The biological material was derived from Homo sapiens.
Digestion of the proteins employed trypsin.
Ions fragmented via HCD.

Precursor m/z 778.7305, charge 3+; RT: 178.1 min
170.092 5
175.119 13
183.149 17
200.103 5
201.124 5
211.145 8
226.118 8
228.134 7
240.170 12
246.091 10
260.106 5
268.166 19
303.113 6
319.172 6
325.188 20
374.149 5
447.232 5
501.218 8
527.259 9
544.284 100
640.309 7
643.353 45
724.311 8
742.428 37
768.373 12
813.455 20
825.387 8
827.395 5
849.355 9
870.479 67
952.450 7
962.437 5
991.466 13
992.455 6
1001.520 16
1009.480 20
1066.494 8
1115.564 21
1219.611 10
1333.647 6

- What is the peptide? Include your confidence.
  GPIPSGMQGPSPINMGAVVPQGSR
Estimated confidence: 99%

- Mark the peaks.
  {"175.119": "y(1)", "183.149": "int PI-CO", "211.145": "int PI", "226.118": "int PQ", "228.134": "int IN", "240.170": "a(3)", "246.091": "int NM", "260.106": "int MQ", "268.166": "b(3)", "303.113": "int NMG", "319.172": "y(3)", "325.188": "int PIN", "374.149": "int GMQG", "447.232": "y(4)", "527.259": "y(5)-NH3", "544.284": "y(5)", "640.309": "b(7)", "643.353": "y(6)", "742.428": "y(7)", "768.373": "b(8)", "813.455": "y(8)", "825.387": "b(9)", "870.479": "y(9)", "991.466": "b(11)-H2O", "992.455": "b(11)-NH3", "1001.520": "y(10)", "1009.480": "b(11)", "1115.564": "y(11)", "1219.611": "b(13)", "1333.647": "b(14)"}

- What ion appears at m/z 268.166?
  The signal at m/z 268.166 is annotated b(3): the first 3 residues (GPI), charge 1+.

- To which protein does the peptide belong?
  Cleavage stimulation factor subunit 2 (CSTF2, P33240), residues 476 to 499.

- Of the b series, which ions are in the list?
  b3, b7, b8, b9, b11, b13 and b14.

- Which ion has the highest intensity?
  m/z 544.284 represents y(5), namely the last 5 residues (PQGSR), charge 1+.